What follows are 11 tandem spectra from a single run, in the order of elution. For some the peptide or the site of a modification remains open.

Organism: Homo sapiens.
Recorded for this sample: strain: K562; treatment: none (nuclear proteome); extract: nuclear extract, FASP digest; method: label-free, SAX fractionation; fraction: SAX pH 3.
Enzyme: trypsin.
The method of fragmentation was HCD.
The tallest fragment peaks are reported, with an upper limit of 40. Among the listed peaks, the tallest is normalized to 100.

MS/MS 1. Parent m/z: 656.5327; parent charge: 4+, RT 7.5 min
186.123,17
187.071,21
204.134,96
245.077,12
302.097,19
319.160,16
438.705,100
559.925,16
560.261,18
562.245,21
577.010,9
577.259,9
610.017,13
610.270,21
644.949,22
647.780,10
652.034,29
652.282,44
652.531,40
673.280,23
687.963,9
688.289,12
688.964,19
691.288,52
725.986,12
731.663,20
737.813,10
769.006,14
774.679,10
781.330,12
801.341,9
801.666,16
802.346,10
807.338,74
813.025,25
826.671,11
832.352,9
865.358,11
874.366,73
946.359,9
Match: GEDEKEEEDRKETGDGKENEDGK (fairly confident)
Marked peaks: 204.134 y2, 319.160 y3, 562.245 y5, 691.288 y6, 438.705 y8^2, 559.925 y15^3, 688.964 y18^3, 731.663 y19^3, 774.679 y20^3, 813.025 y21^3, 610.017 y21^4, 187.071 b2, 302.097 b3, 946.359 b8, 737.813 b12^2, 874.366 b15^2, 644.949 b17^3, 687.963 b18^3, 725.986 b19^3, 807.338 b21^3, 186.123 y2-H2O, 673.280 y6-H2O, 802.346 y7-NH3, 865.358 b15-H2O^2, 652.034 precursor-H2O^4, 652.282 precursor-NH3^4, 245.077 internal ED, 560.261 y15^3 isotope, 610.270 y21^4 isotope, 652.531 precursor-NH3^4 isotope

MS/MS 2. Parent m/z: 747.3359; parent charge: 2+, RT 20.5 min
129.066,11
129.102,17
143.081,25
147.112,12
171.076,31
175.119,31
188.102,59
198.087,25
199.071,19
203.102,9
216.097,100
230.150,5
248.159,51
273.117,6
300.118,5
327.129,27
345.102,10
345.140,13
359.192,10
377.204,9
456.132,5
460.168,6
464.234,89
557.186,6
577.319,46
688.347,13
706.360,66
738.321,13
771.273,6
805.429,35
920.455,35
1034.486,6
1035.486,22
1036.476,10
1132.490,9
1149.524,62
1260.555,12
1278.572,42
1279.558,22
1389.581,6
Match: NTEN[Deamidated]NDVEISETK (tentative) or NTENN[Deamidated]DVEISETK (tentative)
Same sequence; the site is what is uncertain.
Marked peaks (top candidate): 147.112 y1, 248.159 y2, 377.204 y3, 464.234 y4, 577.319 y5, 706.360 y6, 805.429 y7, 920.455 y8, 1149.524 y10, 1278.572 y11, 216.097 b2, 345.140 b3, 460.168 b4, 129.102 y1-H2O, 230.150 y2-H2O, 359.192 y3-H2O, 688.347 y6-H2O, 1132.490 y10-NH3, 1260.555 y11-H2O, 198.087 b2-H2O, 199.071 b2-NH3, 327.129 b3-H2O, 557.186 b5-NH3, 771.273 b7-NH3, 188.102 a2, 738.321 precursor-H2O^2, 345.102 internal N[Deamidated]ND

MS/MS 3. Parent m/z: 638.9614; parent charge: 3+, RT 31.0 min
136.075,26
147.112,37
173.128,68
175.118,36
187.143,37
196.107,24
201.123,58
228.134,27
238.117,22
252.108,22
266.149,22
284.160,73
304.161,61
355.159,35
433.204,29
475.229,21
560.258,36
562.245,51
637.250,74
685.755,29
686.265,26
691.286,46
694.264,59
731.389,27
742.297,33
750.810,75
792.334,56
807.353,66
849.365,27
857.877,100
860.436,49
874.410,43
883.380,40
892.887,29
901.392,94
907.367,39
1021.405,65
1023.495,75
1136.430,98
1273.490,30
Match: LSTLLNHN[Deamidated]NDTEEEER (fairly confident)
Marked peaks: 175.118 y1, 304.161 y2, 433.204 y3, 562.245 y4, 691.286 y5, 792.334 y6, 907.367 y7, 1021.405 y8, 1136.430 y9, 1273.490 y10, 637.250 y10^2, 694.264 y11^2, 750.810 y12^2, 807.353 y13^2, 857.877 y14^2, 901.392 y15^2, 201.123 b2, 685.755 y11-NH3^2, 742.297 y12-NH3^2, 849.365 y14-NH3^2, 892.887 y15-NH3^2, 284.160 b3-H2O, 173.128 a2, 228.134 internal LN, 252.108 internal NH

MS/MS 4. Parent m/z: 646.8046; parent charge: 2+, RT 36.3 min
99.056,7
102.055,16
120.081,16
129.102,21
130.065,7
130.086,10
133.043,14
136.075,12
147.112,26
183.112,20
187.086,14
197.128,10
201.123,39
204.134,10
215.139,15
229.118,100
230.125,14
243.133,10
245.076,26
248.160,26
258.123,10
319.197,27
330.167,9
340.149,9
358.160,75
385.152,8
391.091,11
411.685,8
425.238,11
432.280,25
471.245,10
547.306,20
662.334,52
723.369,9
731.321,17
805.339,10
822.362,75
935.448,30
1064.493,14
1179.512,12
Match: LDELC[Carbamidomethyl]N[Deamidated]DIATK (confident)
Marked peaks: 147.112 y1, 248.160 y2, 319.197 y3, 432.280 y4, 547.306 y5, 662.334 y6, 822.362 y7, 411.685 y7^2, 935.448 y8, 1064.493 y9, 1179.512 y10, 229.118 b2, 358.160 b3, 471.245 b4, 129.102 y1-H2O, 130.086 y1-NH3, 805.339 y7-NH3, 340.149 b3-H2O, 201.123 a2, 330.167 a3, 215.139 internal EL-CO, 243.133 internal EL, 245.076 internal DE, 391.091 internal C[Carbamidomethyl]N[Deamidated]D, 102.055 imm E, 133.043 imm C(cam)

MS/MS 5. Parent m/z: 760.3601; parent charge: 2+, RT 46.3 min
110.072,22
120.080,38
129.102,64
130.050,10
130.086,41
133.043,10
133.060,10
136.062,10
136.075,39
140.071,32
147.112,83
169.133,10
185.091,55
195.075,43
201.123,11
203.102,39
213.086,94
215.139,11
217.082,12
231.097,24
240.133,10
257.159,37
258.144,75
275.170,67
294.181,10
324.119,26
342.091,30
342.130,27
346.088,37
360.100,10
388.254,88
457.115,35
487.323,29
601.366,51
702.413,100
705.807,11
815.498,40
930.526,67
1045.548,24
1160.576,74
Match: ETEN[Deamidated]DDLTNVIQK (confident)
Marked peaks: 147.112 y1, 275.170 y2, 388.254 y3, 487.323 y4, 601.366 y5, 702.413 y6, 815.498 y7, 930.526 y8, 1045.548 y9, 1160.576 y10, 231.097 b2, 129.102 y1-H2O, 130.086 y1-NH3, 257.159 y2-H2O, 258.144 y2-NH3, 213.086 b2-H2O, 342.130 b3-H2O, 203.102 a2, 215.139 internal LT, 342.091 internal EN[Deamidated]D-H2O, 346.088 internal N[Deamidated]DD, 360.100 internal EN[Deamidated]D

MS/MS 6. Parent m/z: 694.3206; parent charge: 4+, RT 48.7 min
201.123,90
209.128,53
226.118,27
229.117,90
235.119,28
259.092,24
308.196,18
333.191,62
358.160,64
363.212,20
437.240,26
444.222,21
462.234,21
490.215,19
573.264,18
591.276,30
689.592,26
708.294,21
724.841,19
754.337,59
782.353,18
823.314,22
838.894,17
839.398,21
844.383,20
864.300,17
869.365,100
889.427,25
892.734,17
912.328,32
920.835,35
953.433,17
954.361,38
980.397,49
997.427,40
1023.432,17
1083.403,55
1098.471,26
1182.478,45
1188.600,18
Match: VEEMPHKPQKDEDLTQDYEEWK (confident)
Marked peaks: 333.191 y2, 462.234 y3, 591.276 y4, 754.337 y5, 869.365 y6, 997.427 y7, 1098.471 y8, 229.117 b2, 358.160 b3, 724.841 b12^2, 782.353 b13^2, 838.894 b14^2, 889.427 b15^2, 444.222 y3-H2O, 573.264 y4-H2O, 980.397 y7-NH3, 490.215 y7-H2O^2, 953.433 y15-H2O^2, 201.123 a2, 226.118 internal PQ, 235.119 internal PH, 259.092 internal EE, 363.212 internal PHK, 839.398 b14^2 isotope

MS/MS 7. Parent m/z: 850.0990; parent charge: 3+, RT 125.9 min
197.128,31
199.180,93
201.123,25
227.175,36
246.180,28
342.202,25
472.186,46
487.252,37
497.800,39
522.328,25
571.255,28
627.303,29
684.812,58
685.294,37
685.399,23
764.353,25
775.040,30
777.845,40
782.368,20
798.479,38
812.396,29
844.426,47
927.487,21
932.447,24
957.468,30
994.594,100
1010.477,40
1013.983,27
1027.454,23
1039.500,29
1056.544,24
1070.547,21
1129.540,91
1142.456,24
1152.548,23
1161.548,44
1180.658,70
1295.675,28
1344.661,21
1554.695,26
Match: ILDESHSIDKDN[Deamidated]GEPVIYYLVK (confident)
Marked peaks: 246.180 y2, 522.328 y4, 685.399 y5, 798.479 y6, 994.594 y8, 497.800 y8^2, 1180.658 y10, 1295.675 y11, 927.487 y16^2, 1161.548 y20^2, 227.175 b2, 342.202 b3, 782.368 b7, 1010.477 b9, 627.303 b11^2, 684.812 b12^2, 1554.695 b14, 777.845 b14^2, 932.447 b17^2, 1013.983 b18^2, 1152.548 y20-H2O^2, 764.353 b7-H2O, 199.180 a2, 844.426 precursor-NH3^3, 197.128 internal PV, 201.123 internal SI

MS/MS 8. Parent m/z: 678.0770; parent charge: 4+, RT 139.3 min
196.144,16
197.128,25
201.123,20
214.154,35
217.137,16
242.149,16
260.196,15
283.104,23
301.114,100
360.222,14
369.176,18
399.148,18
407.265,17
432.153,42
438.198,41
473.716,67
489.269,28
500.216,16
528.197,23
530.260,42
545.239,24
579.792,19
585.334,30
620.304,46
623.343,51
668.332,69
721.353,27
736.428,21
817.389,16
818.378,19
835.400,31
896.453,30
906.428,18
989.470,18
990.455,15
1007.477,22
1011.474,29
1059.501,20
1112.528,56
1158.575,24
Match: DGQMLPGEDEPLHALVTANTMENVK (fairly confident)
Marked peaks: 360.222 y3, 489.269 y4, 620.304 y5, 721.353 y6, 835.400 y7, 906.428 y8, 1007.477 y9, 301.114 b3, 432.153 b4, 545.239 b5, 817.389 y7-H2O, 989.470 y9-H2O, 990.455 y9-NH3, 283.104 b3-H2O, 399.148 internal PGED
Probable co-eluting peptide: QLTDC[Carbamidomethyl]ISEFLK (2+, m/z 677.34): 242.149 b2, 260.196 y2, 407.265 y3, 896.453 y7, 1011.474 y8, 1112.528 y9

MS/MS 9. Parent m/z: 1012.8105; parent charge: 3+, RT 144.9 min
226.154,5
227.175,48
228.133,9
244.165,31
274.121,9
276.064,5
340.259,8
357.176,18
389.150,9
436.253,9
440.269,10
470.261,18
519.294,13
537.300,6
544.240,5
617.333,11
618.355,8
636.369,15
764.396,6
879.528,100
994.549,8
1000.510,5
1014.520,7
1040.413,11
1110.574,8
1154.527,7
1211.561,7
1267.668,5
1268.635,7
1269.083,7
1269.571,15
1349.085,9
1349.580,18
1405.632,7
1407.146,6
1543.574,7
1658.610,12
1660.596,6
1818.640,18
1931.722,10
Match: LLLC[Carbamidomethyl]DDC[Carbamidomethyl]DISYHTYC[Carbamidomethyl]LDPPLQTVPK (fairly confident)
Marked peaks: 244.165 y2, 879.528 y8, 440.269 y8^2, 994.549 y9, 1267.668 y11, 1211.561 y20^2, 1269.083 y21^2, 1349.085 y22^2, 1405.632 y23^2, 227.175 b2, 340.259 b3, 226.154 y2-H2O, 274.121 internal LC[Carbamidomethyl], 276.064 internal C[Carbamidomethyl]D, 389.150 internal LC[Carbamidomethyl]D, 436.253 internal PPLQ, 537.300 internal PPLQT, 636.369 internal PPLQTV, 1349.580 y22^2 isotope

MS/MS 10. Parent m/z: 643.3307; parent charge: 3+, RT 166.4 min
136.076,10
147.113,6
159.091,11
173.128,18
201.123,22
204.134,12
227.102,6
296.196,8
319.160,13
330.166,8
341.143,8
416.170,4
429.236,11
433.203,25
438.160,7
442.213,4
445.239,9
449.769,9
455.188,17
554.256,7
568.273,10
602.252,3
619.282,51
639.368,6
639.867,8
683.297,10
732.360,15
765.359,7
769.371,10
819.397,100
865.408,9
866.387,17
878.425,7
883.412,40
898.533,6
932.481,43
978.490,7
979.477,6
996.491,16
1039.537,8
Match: VTIDPENNLISIWNN[Deamidated]GK (confident)
Marked peaks: 147.113 y1, 204.134 y2, 319.160 y3, 433.203 y4, 619.282 y5, 732.360 y6, 819.397 y7, 932.481 y8, 201.123 b2, 429.236 b4, 769.371 b7, 883.412 b8, 996.491 b9, 602.252 y5-NH3, 296.196 b3-H2O, 865.408 b8-H2O, 866.387 b8-NH3, 978.490 b9-H2O, 979.477 b9-NH3, 173.128 a2, 227.102 internal PE, 330.166 internal TID, 341.143 internal PEN, 455.188 internal PENN, 568.273 internal PENNL, 159.091 imm W

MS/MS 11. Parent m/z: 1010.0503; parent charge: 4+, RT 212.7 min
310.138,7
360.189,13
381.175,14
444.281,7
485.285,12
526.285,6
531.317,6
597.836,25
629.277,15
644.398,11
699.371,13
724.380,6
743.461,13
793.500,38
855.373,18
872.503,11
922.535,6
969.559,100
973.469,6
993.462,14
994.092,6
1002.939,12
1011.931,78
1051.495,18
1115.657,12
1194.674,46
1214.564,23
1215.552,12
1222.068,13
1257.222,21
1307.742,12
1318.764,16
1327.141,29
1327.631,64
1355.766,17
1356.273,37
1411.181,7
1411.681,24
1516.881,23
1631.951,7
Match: VEGEVDPEPVYIPTPSVIEPMKPLLLPQPEVLSPTVK (fairly confident)
Marked peaks: 444.281 y4, 531.317 y5, 644.398 y6, 743.461 y7, 872.503 y8, 969.559 y9, 485.285 y9^2, 1194.674 y11, 597.836 y11^2, 1307.742 y12, 994.092 y18^2, 1355.766 y25^2, 629.277 b6, 855.373 b8, 1051.495 b10, 1214.564 b11, 1327.631 b12, 1516.881 y14-NH3, 360.189 internal PVY, 526.285 internal PSVIE, 699.371 internal PEPVYI, 1356.273 y25^2 isotope